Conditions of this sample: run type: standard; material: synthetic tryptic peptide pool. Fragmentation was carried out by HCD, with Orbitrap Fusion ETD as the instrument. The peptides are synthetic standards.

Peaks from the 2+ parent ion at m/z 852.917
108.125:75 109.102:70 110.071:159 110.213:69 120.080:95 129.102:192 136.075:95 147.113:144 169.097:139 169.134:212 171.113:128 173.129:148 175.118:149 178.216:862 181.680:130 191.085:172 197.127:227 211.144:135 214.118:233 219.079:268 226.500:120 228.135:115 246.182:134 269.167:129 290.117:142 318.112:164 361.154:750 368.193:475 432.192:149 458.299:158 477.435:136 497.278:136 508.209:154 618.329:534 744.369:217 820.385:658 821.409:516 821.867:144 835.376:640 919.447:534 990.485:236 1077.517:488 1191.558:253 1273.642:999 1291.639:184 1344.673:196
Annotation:
y1: 147.113
y4: 458.299
y5: 618.329
y7: 820.385
y8: 919.447
y9: 990.485
y10: 1077.517
y11: 1191.558
b2: 219.079
y1-H2O: 129.102
a2: 191.085
Best hit: M(+15.99)APVVNSAVSDC(+57.02)PTLK
Estimated probability: 0.99
PTMs: oxidation on M1 and carbamidomethylation on C12 | Molecular formula: C71H121N19O25S2 | Monoisotopic mass: 1703.8222 Da | Bond coverage: 9 of 15 | Termini: one end was not made by the enzyme